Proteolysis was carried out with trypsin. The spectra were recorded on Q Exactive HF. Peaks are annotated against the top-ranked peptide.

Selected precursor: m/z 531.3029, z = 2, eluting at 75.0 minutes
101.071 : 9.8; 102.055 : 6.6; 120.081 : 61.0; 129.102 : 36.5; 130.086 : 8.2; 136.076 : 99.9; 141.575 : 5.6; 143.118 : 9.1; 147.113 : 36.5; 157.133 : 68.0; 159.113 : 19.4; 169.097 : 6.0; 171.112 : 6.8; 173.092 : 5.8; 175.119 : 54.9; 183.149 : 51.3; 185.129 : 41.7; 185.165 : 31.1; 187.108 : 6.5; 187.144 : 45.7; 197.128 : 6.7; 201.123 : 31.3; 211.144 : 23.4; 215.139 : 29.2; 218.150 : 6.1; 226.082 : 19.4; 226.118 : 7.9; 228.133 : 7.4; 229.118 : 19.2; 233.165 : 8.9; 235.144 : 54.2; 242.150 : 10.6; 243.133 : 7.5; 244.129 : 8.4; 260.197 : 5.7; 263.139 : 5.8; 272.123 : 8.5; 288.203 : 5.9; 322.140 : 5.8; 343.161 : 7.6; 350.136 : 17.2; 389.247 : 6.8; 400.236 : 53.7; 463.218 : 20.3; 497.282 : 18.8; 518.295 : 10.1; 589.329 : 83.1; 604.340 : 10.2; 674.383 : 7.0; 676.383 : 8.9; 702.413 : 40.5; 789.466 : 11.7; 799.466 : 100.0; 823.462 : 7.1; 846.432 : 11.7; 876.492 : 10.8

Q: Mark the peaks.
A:
175.119 y1
288.203 y2
389.247 y3
518.295 y4
589.329 y5
702.413 y6
799.466 y7
400.236 y7^2
263.139 b2
235.144 a2
102.055 imm. E
136.076 imm. Y

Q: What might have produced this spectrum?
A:
1. YVPLAETIR (confident)

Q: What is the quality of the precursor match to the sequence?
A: theoretical_mz=531.3031; error=-0.4 ppm.

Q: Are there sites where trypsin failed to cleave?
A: Zero.

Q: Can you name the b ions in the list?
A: b2.

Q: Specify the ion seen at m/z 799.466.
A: m/z: 799.466 | Ion: y7 | Description: the last 7 residues (PLAETIR), charge 1+